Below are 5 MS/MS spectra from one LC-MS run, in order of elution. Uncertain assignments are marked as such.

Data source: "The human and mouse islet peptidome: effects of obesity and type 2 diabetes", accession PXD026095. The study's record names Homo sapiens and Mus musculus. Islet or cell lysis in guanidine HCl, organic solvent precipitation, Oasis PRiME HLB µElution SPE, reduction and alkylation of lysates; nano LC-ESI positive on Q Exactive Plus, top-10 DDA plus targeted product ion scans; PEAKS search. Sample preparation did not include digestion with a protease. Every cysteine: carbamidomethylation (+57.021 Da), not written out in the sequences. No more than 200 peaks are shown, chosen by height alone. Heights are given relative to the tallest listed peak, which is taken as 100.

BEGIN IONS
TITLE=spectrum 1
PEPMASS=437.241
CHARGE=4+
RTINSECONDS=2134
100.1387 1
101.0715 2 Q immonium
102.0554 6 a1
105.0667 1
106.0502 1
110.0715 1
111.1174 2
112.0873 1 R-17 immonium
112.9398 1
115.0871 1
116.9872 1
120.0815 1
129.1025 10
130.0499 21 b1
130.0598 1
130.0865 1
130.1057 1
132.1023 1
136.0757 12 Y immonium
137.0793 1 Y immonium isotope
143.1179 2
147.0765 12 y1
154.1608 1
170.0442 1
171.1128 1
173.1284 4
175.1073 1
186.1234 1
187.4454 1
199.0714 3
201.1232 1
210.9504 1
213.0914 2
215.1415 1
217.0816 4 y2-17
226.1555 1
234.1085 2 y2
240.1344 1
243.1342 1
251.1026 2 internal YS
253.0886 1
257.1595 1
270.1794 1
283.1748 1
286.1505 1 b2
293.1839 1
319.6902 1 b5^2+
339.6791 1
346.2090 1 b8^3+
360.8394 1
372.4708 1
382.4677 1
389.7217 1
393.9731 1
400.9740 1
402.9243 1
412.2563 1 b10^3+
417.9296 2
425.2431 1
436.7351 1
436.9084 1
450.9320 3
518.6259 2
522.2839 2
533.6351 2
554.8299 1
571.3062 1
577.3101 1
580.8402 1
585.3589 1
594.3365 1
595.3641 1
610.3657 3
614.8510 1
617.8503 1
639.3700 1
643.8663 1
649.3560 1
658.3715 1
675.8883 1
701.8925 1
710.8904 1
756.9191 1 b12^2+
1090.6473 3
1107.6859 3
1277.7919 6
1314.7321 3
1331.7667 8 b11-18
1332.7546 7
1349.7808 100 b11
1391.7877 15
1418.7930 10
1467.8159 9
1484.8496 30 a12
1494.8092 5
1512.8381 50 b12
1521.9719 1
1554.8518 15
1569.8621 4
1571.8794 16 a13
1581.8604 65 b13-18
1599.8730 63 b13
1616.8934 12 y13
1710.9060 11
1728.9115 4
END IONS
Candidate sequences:
  (ac)-SRPVRNRKVVDYSQ - 90%
Molecular formula: C74H124N26O23; Neutral mass: 1744.935 Da

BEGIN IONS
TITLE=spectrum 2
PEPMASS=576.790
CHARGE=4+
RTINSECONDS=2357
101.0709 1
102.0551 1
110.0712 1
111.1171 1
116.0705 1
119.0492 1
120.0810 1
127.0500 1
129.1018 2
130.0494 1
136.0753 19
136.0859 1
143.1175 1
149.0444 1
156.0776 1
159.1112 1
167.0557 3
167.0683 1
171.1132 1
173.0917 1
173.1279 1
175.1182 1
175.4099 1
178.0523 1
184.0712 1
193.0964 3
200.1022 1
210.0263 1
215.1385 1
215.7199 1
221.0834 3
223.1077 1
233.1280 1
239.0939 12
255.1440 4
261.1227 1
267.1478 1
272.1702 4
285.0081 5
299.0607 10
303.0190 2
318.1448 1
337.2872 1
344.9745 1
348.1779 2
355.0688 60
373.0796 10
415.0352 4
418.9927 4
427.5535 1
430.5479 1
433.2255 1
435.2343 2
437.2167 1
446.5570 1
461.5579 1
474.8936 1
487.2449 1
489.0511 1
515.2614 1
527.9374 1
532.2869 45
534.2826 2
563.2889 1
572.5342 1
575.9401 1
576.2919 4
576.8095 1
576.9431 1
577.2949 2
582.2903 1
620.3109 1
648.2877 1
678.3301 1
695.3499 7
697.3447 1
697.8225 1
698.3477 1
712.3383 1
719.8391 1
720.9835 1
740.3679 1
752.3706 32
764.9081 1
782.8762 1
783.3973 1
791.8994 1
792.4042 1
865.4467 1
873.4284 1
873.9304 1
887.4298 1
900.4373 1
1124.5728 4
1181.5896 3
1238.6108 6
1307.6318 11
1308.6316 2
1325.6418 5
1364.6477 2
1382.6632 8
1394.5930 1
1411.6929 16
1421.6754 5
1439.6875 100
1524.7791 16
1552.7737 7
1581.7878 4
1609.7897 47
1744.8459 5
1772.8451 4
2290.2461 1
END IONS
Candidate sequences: unidentified
Neutral mass: 2303.131 Da

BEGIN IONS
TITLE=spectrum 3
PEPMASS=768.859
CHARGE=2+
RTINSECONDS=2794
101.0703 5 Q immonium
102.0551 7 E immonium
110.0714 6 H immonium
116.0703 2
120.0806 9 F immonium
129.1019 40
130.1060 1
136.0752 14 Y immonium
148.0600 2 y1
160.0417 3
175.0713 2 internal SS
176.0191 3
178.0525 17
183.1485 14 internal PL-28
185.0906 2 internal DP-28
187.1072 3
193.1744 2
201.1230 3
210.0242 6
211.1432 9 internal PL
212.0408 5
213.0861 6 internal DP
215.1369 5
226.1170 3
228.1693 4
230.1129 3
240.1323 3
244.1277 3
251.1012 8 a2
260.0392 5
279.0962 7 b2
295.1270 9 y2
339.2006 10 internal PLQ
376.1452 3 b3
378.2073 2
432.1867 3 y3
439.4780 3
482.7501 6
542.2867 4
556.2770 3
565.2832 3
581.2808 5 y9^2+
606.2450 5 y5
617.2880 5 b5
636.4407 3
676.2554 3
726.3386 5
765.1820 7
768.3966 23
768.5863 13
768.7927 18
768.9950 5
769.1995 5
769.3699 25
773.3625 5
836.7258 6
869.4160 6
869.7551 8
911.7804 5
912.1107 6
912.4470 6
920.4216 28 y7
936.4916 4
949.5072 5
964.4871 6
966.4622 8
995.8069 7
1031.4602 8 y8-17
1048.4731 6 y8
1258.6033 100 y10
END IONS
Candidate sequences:
  YDPLQWKSSHFE - 99%
Molecular formula: C72H97N17O21; Protein's organism: Homo sapiens; Neutral mass: 1535.703 Da

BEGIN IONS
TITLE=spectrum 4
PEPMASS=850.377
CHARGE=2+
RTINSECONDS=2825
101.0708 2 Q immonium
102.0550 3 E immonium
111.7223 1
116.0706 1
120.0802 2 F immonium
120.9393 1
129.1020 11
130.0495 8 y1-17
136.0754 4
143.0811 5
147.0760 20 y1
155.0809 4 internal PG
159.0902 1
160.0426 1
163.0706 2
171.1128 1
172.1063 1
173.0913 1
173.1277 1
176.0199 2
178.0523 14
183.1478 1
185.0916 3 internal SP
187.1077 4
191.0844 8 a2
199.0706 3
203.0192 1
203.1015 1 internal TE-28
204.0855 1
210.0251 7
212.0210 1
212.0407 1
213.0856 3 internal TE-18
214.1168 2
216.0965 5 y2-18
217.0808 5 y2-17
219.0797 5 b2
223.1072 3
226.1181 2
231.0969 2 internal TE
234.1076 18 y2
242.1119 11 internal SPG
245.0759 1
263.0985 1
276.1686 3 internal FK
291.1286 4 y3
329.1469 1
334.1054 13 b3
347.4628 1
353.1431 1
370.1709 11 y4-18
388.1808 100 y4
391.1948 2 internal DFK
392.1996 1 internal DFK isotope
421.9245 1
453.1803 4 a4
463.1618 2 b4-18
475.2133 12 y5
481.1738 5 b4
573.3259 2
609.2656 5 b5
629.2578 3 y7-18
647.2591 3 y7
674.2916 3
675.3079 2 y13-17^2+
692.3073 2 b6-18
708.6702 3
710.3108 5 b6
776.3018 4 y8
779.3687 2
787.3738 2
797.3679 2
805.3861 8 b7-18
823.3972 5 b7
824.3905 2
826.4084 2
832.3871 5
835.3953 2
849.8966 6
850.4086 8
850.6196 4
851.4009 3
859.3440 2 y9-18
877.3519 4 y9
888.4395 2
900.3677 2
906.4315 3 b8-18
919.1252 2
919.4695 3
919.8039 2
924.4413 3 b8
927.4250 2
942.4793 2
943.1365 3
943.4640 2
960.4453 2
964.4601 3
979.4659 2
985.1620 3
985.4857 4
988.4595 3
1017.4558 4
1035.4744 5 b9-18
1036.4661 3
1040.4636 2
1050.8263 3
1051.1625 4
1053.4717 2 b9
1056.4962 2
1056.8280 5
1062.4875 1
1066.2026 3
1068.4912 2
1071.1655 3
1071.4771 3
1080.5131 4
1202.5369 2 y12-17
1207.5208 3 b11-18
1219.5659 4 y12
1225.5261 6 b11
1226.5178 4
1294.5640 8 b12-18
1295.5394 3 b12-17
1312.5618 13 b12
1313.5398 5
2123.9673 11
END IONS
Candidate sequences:
  SMDFKTLTEGDSPGSQ - 99%
Molecular formula: C70H110N18O29S; Protein's organism: Homo sapiens; Neutral mass: 1698.739 Da

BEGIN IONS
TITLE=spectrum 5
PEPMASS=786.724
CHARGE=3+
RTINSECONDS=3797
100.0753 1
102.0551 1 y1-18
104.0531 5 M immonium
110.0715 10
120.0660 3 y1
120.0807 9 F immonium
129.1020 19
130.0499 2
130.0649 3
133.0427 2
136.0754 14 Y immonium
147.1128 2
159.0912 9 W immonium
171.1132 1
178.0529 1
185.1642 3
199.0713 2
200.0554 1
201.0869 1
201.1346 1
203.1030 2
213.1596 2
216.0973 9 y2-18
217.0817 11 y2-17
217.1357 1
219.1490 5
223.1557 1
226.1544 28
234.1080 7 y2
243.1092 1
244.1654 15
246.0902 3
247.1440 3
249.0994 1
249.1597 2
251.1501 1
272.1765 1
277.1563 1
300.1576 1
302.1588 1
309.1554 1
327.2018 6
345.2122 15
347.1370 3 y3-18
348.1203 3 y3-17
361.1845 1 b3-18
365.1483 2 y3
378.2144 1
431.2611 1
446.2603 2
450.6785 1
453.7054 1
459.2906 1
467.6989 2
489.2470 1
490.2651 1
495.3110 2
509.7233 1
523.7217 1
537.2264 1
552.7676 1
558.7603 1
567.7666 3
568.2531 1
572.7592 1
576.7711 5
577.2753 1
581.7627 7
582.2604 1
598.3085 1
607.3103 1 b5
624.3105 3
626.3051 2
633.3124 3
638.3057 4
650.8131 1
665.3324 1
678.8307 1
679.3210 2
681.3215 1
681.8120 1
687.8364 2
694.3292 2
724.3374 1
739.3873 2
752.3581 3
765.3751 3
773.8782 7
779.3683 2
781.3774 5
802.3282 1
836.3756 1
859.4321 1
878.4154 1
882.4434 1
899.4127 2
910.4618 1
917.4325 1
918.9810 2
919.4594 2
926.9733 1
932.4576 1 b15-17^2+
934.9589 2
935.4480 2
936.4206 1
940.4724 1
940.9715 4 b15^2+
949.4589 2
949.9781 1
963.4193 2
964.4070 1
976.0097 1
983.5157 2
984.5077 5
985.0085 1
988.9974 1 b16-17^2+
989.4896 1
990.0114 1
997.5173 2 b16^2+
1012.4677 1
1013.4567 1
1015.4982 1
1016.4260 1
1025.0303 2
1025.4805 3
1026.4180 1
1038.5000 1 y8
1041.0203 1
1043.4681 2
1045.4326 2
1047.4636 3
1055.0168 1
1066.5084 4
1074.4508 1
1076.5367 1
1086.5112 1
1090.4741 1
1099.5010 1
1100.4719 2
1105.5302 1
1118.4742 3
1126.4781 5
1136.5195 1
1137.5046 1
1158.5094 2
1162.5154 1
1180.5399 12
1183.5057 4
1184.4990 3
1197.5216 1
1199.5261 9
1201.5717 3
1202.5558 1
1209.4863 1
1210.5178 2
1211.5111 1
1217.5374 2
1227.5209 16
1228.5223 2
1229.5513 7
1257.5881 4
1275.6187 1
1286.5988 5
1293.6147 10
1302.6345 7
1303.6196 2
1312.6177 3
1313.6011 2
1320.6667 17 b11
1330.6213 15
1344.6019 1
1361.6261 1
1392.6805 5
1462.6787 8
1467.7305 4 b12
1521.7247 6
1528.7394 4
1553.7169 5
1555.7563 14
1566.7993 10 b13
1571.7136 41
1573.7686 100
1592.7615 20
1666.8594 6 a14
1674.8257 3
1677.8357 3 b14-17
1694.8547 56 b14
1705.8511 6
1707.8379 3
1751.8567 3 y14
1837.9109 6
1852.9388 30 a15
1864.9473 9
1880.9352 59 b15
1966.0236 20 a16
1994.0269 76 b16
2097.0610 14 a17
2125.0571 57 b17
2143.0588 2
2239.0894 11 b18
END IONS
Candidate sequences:
  SKYLDSRRAQDFVQWLMNT - 95%
Molecular formula: C104H160N30O31S; Neutral mass: 2357.150 Da